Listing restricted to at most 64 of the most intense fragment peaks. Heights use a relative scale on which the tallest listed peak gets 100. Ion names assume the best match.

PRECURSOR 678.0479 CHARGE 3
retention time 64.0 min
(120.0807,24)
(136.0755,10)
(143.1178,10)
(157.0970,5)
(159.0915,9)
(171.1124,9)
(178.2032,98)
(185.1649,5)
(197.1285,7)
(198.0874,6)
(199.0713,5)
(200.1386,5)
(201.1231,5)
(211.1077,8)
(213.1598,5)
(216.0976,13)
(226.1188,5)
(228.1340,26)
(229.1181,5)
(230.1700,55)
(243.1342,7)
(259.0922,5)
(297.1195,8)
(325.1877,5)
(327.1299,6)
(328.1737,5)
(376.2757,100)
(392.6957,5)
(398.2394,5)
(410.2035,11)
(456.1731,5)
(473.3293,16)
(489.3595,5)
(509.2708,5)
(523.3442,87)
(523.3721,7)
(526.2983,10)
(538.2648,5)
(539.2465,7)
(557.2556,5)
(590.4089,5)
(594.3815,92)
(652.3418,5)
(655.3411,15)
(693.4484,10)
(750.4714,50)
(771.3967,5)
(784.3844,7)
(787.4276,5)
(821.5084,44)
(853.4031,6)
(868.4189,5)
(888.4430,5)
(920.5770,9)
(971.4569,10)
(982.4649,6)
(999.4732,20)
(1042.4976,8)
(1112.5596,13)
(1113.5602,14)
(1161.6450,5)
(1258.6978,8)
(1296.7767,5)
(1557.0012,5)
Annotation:
y1 +K(+229.16): 376.2757
y2 +F: 523.3442
y3 +A: 594.3815
y4 +V: 693.4484
y5 +G: 750.4714
y6 +A: 821.5084
y7 +V: 920.5770
b2 +VQ: 228.1340
b6: 526.2983
b7 +E: 655.3411
b8 +E: 784.3844
b10 +SQ: 999.4732
b11 +L: 1112.5596
b2-NH3: 211.1077
b6-NH3: 509.2708
b9-H2O: 853.4031
a2: 200.1386
int. VA-CO: 143.1178
int. GV: 157.0970
int. VA: 171.1124
int. LV-CO: 185.1649
int. SQ-H2O: 198.0874
int. LV: 213.1598
int. SQ: 216.0976
int. LE: 243.1342
int. EE: 259.0922
immonium F: 120.0807
intact tag: 230.1700
b11 13C: 1113.5602
Top candidate: VQGGALEESQLVAGVAFK(+229.16)
Assignment confidence: confident
PTMs: a TMT 6/10/11-plex tag on K18
Molecular formula: C88[13C]4H151N22[15N]O28
Monoisotopic mass: 2031.1203 Da
Mass error: +0.7 ppm
Matched intensity: 68%
From protein: T-complex protein 1 subunit eta (Cct7, P80313)
Residues: 200-217
Observed mass: 2031.122 Da

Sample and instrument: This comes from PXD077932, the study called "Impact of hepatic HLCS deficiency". Sample species: Mus musculus. Sample conditions: run type: fraction series; material: liver; genotype: Hlcs floxed; time: 24 h fasted; tmt mix: eGFP-injected control and iCre-injected Hlcs liver knockout; fraction: 13. Protein cleavage by trypsin. Acquisition details: instrument Orbitrap Fusion Lumos, fragmentation HCD.